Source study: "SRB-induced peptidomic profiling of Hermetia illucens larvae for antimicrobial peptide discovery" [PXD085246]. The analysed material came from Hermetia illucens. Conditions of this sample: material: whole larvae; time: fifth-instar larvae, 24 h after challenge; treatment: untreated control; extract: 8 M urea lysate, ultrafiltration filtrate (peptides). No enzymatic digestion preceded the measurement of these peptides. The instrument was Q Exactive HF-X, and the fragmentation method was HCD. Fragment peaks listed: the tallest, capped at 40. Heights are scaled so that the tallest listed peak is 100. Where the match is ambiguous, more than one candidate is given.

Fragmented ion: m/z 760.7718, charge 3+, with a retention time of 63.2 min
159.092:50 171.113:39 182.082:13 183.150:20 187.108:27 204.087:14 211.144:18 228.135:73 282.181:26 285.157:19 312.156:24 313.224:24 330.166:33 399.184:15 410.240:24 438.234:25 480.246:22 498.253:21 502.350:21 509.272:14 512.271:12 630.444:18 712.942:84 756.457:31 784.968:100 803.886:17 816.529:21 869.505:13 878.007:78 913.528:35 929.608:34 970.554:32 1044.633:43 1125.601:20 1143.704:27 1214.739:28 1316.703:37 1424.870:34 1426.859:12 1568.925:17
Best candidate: GLGLNAWGSPLAVDLWKKKRA
Assignment confidence: 0.99
Also possible: none
Modifications: none
Molecular formula: C106H170N30O26
Explained intensity: 73%
Cleavages seen: 15 of 20
Precursor neutral mass: 2279.294 Da
Order taken from the database: G1-L2, P10-L11, K18-A21
Assignments:
ion	m/z
imm. W	159.092
b2	171.113
int PL-CO	183.150
int PL	211.144
b3	228.135
int PLA	282.181
int GLN	285.157
b5-NH3	438.234
y4	502.350
b6-NH3	509.272
y5	630.444
y12^2	712.942
y13^2	756.457
y14^2	784.968
y6	816.529
y15^2	878.007
y16^2	913.528
y7	929.608
y17^2	970.554
y8	1044.633
y9	1143.704
y10	1214.739
y12	1424.870
y14	1568.925